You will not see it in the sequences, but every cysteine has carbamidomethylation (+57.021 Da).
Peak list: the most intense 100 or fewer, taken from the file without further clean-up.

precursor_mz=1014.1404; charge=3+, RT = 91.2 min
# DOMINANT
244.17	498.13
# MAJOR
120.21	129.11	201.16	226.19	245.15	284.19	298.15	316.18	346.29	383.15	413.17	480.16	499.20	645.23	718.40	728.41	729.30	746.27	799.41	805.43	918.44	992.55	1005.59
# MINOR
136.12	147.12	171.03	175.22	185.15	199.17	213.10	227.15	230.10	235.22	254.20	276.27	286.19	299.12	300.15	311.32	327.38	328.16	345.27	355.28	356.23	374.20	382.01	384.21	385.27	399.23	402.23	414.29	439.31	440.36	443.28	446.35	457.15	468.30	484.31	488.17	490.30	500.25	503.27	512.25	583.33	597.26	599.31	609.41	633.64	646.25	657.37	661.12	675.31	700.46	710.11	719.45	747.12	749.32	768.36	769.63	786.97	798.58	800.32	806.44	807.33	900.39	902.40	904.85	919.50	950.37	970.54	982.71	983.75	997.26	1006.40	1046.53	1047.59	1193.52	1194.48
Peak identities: {"120.21": "imm(F)", "129.11": "y(1)-H2O", "136.12": "imm(Y)", "147.12": "y(1)", "226.19": "y(2)-H2O or a(3)", "244.17": "y(2)", "254.20": "b(3)", "328.16": "y(3)-NH3", "345.27": "y(3)", "383.15": "b(4)", "402.23": "y(4)", "480.16": "b(5)-H2O", "498.13": "b(5)", "499.20": "b(5) M+1", "503.27": "y(5)", "645.23": "b(6)", "646.25": "b(6) M+1", "718.40": "y(8)", "746.27": "b(7)", "799.41": "b(8)-H2O", "805.43": "y(9)", "806.44": "y(9) M+1", "900.39": "b(9)-H2O or y(10)-H2O", "918.44": "y(10)", "919.50": "y(10) M+1", "1046.53": "y(11)", "1047.59": "y(11) M+1", "1193.52": "y(12)"}
Possible sequences:
1) [Gln->pyro-Glu]-QAAEDFTATPSPADEVAYFQLSGGTTGTPK (0.99)
Modifications: cyclisation to pyroglutamate on the N-terminus; Monoisotopic mass: 3039.3985 Da; Intensity explained: 40%; Bond coverage: 15 of 29; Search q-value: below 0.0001; Precursor neutral mass: 3039.399 Da

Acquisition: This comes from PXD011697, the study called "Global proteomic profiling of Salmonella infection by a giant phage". Conditions of this sample: organism: Salmonella enterica serovar Typhimurium; material: cells; medium: M9CA medium with glucose. The digest was prepared with trypsin. Instrument used: Orbitrap Fusion Lumos. MS2 resolution: low (0.5 m/z tolerance).